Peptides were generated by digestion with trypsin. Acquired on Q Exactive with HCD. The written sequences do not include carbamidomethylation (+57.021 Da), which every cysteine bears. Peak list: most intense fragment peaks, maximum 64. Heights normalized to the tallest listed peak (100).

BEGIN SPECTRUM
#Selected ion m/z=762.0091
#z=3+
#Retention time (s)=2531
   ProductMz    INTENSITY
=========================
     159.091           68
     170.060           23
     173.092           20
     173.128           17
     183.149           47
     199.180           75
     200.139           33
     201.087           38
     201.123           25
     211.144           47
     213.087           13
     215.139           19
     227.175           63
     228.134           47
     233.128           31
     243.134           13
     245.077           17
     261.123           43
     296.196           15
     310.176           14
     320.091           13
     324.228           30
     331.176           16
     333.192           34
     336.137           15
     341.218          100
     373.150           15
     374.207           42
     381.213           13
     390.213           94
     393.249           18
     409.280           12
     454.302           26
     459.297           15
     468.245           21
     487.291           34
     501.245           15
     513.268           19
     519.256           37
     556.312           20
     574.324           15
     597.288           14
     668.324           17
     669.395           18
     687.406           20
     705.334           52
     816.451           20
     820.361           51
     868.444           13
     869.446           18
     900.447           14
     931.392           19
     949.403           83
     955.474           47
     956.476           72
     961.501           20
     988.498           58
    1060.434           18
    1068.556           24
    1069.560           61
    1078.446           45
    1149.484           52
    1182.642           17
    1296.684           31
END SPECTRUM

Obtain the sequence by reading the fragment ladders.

The uncharged mass of the precursor at m/z 762.0091 (3+) is 2283.005 Da.

y series (read from the C-terminus; start 19.018, water plus a proton):
y2 333.192: +314.174 = a gap that fits K + W (order open)
y3 390.213: +57.021 = G
y4 519.256: +129.043 = E
y5 705.334: +186.078 = W
y6 820.361: +115.027 = D
y7 949.403: +129.042 = E
y8 1078.446: +129.043 = E
y9 1149.484: +71.038 = A
MH+ - last y ion: 1134.53 = a gap, not read here

b series from the N-terminal end, starting value H+ (1.007):
b2 261.123: +260.116 = a gap that fits L/I + M(+15.99), or P + Y (order open)
b3 374.207: +113.084 = L/I
b4 487.291: +113.084 = L/I
b5 574.324: +87.033 = S
b6 687.406: +113.082 = L/I
b7 816.451: +129.045 = E
b9 988.498: +172.047 = a gap that fits D + G (order open)

Across the two ladders, b 988.498 to the complement of y 1149.484: 147.04 = M(+15.99)

Result: [gap 260.116]LLSLE[gap 172.047]M(+15.99)AEEDWEG[gap 314.174], incomplete where a mass is shown. Any L could be I.

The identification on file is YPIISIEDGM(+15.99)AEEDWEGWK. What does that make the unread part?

260.116 Da is YP, whose residues add up to 260.116.
172.047 Da is DG, whose residues add up to 172.048.
314.174 Da is WK, whose residues add up to 314.174.
Its calculated mass is 2283.004 Da, and the precursor gives 2283.005.

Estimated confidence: 0.99
What each peak is: 333.19 y2, 390.21 y3, 519.26 y4, 705.33 y5, 820.36 y6, 949.40 y7, 1078.45 y8, 1149.48 y9, 261.12 b2, 374.21 b3, 487.29 b4, 574.32 b5, 687.41 b6, 816.45 b7, 988.50 b9, 501.25 y4-H2O, 931.39 y7-H2O, 1060.43 y8-H2O, 556.31 b5-H2O, 669.40 b6-H2O, 233.13 a2, 459.30 a4, 173.09 internal-AE-CO, 173.13 internal-IS-CO, 183.15 internal-PI-CO, 199.18 internal-II-CO, 201.09 internal-AE, 201.12 internal-IS, 211.14 internal-PI, 215.14 internal-IE-CO, 227.18 internal-II, 243.13 internal-IE, 245.08 internal-ED, 320.09 internal-DGM(+15.99), 324.23 internal-PII, 373.15 internal-WEG, 159.09 W immonium